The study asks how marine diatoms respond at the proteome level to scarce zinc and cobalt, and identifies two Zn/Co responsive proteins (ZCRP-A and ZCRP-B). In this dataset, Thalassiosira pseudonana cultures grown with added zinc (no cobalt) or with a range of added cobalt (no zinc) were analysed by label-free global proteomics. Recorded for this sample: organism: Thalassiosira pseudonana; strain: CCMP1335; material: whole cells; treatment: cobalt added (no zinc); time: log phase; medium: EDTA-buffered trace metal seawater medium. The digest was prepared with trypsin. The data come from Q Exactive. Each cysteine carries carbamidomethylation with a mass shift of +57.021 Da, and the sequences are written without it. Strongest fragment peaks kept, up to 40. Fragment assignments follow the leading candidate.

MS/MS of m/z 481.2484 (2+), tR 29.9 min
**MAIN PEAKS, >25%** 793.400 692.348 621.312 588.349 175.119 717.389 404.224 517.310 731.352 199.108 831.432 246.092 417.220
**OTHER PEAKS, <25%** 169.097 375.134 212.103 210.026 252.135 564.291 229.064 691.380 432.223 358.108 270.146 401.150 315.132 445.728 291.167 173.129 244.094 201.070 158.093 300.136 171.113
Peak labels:
175.12,y(1)
417.22,y(4)
564.29,y(5)
621.31,y(6)
692.35,y(7)
793.40,y(8)
445.73,y(9)²⁺
169.10,b(2)
270.15,b(3)
158.09,y(1)-NH3
252.14,b(3)-H2O
171.11,int PT-CO
199.11,int PT
Proposed peptides:
1. APTAGFGGQR - 99%
Calculated monoisotopic mass: 960.4777 Da | Precursor error: +4.7 ppm | Matched intensity: 49% | Bonds covered: 7 of 9 | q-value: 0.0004 | Source protein: Transmembrane protein (THAPS_23571, B5YNL0) | Neutral mass: 960.482 Da | Order not fixed by the main ion series: G7-Q9